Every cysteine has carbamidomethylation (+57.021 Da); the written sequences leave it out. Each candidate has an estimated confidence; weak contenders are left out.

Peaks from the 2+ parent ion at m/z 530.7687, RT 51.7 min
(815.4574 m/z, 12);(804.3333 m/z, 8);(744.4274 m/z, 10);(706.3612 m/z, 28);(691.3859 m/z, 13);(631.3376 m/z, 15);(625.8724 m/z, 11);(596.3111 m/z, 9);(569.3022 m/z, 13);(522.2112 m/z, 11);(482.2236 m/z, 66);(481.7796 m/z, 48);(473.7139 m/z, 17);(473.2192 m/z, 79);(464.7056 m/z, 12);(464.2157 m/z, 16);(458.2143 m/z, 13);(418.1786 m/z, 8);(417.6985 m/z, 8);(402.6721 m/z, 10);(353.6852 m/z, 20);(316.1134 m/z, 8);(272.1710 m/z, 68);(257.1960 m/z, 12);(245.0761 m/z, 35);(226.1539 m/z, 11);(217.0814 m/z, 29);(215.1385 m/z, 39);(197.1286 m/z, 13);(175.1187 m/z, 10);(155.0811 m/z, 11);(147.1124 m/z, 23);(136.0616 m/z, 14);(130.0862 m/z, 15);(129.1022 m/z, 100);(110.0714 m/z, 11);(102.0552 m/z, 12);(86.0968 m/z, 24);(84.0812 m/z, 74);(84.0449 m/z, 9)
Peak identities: 175.12 is y1 | 272.17 is y2 | 804.33 is y6 | 402.67 is y6 2+ | 257.20 is b2 | 569.30 is y5-H3PO4 | 706.36 is y6-H3PO4 | 353.69 is y6-H3PO4 2+ | 691.39 is b6-H3PO4 | 481.78 is p-H3PO4 2+ | 84.08 is immonium K-NH3 | 86.10 is immonium L/I | 110.07 is immonium H
Assignment: KKHLDS[+79.9663]PR
Estimated confidence: 0.99
Mods: phosphorylation on S6
Elemental formula: C42H74N15O15P
Monoisotopic mass: 1059.5226 Da
Intensity explained: 36%
Bond coverage: 3 of 7
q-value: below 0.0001
Stretches of unproven order: H3-S6

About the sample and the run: Species in the dataset: Macaca mulatta and Rattus norvegicus. The sample: material: dorsolateral prefrontal cortex; time: 28.6 years of age; age group: aged; extract: heat-stable fraction, TiO2 phosphopeptide enrichment. Digestion of the proteins employed trypsin. Instrument of acquisition: Q Exactive.